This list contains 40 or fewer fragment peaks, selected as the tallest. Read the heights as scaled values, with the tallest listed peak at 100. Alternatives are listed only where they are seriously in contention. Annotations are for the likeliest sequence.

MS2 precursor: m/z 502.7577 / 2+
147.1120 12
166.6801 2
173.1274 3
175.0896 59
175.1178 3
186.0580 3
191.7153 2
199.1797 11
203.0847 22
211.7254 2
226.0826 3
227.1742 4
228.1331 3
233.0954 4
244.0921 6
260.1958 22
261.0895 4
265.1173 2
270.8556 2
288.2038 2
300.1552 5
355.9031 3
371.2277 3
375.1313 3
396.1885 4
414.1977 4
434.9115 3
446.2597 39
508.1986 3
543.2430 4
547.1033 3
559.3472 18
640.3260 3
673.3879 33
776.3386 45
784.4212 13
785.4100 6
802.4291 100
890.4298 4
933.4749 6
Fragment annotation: 147.1120 is y1 | 175.0896 is a2 | 203.0847 is b2 | 226.0826 is int EN-H2O | 228.1331 is int NI | 233.0954 is int ME-CO | 244.0921 is int EN | 260.1958 is y2 | 261.0895 is int ME | 300.1552 is int IGE | 371.2277 is y3-H2O | 375.1313 is int MEN | 414.1977 is int ENIG | 446.2597 is y4 | 559.3472 is y5 | 673.3879 is y6 | 784.4212 is y7-H2O | 785.4100 is y7-NH3 | 802.4291 is y7 | 933.4749 is y8
Best candidate: AMENIGELK
How sure: 99%
Competing matches: none
PTMs: none | Elemental formula: C42H73N11O15S | Monoisotopic mass: 1003.5008 Da | Bond coverage: 7 of 8 | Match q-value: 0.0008 | Species: Homo sapiens

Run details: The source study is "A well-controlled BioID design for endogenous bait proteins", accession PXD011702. The specimen is from Homo sapiens. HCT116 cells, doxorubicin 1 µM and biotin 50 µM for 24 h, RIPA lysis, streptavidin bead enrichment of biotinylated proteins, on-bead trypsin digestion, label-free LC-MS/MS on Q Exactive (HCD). Sample details: strain: HCT116; material: cells; treatment: doxorubicin and biotin; dose: doxorubicin 1 µM; biotin 50 µM; time: 24 h; medium: McCoy's 5A with dialyzed FBS; extract: streptavidin enrichment of biotinylated proteins. Protease: trypsin. Acquisition was done on Q Exactive. Charge deconvolution was applied to those fragments whose charge was readable.